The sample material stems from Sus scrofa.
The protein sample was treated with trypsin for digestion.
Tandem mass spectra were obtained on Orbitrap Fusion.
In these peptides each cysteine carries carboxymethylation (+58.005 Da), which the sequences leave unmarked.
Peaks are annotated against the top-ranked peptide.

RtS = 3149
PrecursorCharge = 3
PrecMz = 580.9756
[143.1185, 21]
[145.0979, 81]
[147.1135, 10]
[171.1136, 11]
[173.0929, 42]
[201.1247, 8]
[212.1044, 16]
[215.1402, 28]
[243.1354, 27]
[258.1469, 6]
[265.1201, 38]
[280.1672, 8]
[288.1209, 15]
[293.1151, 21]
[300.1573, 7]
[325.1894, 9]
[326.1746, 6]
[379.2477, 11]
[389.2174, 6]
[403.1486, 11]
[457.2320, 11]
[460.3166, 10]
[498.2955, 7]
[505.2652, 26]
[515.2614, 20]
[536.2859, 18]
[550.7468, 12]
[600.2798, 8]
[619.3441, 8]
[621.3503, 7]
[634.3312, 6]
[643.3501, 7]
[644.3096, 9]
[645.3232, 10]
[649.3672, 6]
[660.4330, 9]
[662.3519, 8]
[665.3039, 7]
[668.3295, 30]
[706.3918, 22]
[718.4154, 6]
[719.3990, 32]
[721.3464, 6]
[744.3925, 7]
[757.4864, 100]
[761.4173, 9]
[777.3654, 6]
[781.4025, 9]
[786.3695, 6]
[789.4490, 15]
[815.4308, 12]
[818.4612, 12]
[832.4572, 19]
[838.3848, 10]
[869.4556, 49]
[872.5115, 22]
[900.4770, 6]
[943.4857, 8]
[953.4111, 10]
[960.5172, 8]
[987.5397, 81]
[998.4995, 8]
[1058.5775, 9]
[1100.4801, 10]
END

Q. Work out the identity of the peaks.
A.
mz,ion
147.11,y1
505.27,y4
662.35,y5
761.42,y6
832.46,y7
960.52,y8
243.14,b2
457.23,b4
668.33,b6
258.15,y2-18
645.32,y5-17
744.39,y6-17
815.43,y7-17
943.49,y8-17
215.14,a2
325.19,internal-PNI

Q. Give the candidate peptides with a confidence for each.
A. LEVDPNIQAVR(+0.98)TQEK (good, 90%)

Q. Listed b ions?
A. b2, b4 and b6.